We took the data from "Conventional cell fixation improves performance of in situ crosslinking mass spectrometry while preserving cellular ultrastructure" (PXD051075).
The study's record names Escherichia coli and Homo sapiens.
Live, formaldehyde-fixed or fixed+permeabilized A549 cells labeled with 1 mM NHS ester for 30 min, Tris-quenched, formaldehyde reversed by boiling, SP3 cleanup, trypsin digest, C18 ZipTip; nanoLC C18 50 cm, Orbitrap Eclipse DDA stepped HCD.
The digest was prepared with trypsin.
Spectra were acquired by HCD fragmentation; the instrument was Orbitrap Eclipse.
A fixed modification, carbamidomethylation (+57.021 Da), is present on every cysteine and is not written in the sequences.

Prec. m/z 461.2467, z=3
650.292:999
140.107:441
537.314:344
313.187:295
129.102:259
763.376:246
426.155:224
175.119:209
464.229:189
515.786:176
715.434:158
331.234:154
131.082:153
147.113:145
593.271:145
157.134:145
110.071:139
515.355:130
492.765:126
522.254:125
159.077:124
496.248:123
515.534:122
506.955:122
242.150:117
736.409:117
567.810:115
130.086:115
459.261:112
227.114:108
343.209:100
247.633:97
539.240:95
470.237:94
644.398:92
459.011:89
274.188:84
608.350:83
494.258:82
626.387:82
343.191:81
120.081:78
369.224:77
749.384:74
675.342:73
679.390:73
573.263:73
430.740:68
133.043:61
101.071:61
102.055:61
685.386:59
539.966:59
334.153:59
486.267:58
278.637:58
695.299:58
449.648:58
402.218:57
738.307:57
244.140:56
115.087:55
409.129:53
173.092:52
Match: CQHLQAEK(+56.03)K(+56.03)K
Match confidence: good
Runners-up: none
Elemental formula: C59H100N18O18S; Calculated mass: 1380.7184 Da; Mass error: -0.1 ppm; Bond coverage: 7 of 9; From protein: Myosin-9 (MYH9, P35579); Position in protein: 931-940; Residues the ladder does not order: C1-H3
Fragment annotation: 101.07 [immonium Q] | 102.06 [immonium E] | 110.07 [immonium H] | 129.10 [y1-H2O] | 130.09 [y1-NH3] | 133.04 [a1] | 147.11 [y1] | 331.23 [y2] | 334.15 [b5^2] | 409.13 [b3-NH3] | 426.16 [b3] | 515.36 [y3] | 539.24 [b4] | 626.39 [y4-H2O] | 644.40 [y4] | 715.43 [y5]